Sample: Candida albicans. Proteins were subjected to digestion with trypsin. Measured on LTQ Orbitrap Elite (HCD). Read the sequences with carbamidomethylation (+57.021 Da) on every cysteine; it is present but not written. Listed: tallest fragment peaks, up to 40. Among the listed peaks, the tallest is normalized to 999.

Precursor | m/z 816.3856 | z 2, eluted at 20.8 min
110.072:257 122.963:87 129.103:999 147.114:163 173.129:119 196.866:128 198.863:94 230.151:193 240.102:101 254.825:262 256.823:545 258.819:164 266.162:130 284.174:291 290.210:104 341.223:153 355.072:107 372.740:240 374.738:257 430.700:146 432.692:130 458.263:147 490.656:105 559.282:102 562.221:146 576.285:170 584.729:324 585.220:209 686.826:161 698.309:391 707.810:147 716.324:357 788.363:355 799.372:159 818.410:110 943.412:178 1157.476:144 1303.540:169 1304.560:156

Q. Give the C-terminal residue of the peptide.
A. Lysine [K].

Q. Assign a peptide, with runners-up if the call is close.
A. VTKEQEEPDYEHK
Reliability: 99%
Other candidates: -

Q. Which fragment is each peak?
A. 110.072 -> immonium H; 129.103 -> y1-H2O; 147.114 -> y1; 173.129 -> a2; 266.162 -> y2-H2O; 284.174 -> y2; 458.263 -> b4; 576.285 -> y4; 707.810 -> y11-NH3^2; 716.324 -> y11^2; 788.363 -> y6; 1157.476 -> y9-NH3; 1303.540 -> y10

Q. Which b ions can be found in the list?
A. b4.

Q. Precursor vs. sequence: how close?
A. Compared with the calculated m/z (816.3810), the error amounts to +5.6 ppm.

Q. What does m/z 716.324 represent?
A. The signal at m/z 716.324 is annotated y11^2: the last 11 residues (KEQEEPDYEHK), charge 2+.